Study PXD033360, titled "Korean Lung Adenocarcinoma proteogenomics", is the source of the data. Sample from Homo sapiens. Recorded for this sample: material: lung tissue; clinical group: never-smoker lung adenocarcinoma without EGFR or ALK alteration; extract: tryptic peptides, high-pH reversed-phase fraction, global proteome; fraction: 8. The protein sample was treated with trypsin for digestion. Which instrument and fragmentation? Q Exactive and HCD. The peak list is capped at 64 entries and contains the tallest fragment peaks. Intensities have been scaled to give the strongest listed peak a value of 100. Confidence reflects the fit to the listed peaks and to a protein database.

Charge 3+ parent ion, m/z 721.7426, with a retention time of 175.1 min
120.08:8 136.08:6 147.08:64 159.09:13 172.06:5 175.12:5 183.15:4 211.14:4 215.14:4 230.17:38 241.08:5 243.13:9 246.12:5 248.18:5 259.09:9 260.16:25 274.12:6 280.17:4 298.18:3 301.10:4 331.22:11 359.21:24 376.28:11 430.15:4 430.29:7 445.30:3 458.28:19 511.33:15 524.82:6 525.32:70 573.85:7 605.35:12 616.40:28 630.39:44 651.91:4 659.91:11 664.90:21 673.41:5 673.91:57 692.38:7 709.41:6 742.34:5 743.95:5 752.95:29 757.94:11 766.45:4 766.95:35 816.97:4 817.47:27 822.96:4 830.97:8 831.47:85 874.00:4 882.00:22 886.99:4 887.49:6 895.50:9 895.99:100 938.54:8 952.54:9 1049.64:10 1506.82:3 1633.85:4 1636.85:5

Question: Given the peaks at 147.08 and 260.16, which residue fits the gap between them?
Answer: A residue mass of 113.08, that of leucine or isoleucine (L/I), matches the observed gap of 113.08.

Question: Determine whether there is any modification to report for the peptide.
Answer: Yes; a TMT 6/10/11-plex tag on the N-terminus and a TMT 6/10/11-plex tag on K5.

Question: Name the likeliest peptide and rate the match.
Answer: {"(tmt)-EVFSK(tmt)PISWEELLQ": 0.99}

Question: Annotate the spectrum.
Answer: 147.08: y_1; 260.16: y_2; 359.21: b_1; 458.28: b_2; 605.35: b_3; 692.38: b_4; 1049.64: b_5; 525.32: b_5^2; 573.85: b_6^2; 630.39: b_7^2; 673.91: b_8^2; 766.95: b_9^2; 831.47: b_10^2; 895.99: b_11^2; 952.54: b_12^2; 243.13: y_2-NH3; 664.90: b_8-H2O^2; 757.94: b_9-H2O^2; 822.96: b_10-NH3^2; 886.99: b_11-H2O^2; 331.22: a_1; 430.29: a_2; 183.15: PI-CO internal; 211.14: PI internal; 241.08: EE-H2O internal; 246.12: SW-CO internal; 259.09: EE internal; 274.12: SW internal; 280.17: PIS-H2O internal; 298.18: PIS internal; 445.30: SK(tmt) internal; 742.34: PISWEE internal; 120.08: imm(F); 159.09: imm(W); 230.17: cleaved tag; 887.49: b_11-H2O^2 isotope

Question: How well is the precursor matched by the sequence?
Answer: theoretical_mz=721.7416; error=+1.4 ppm.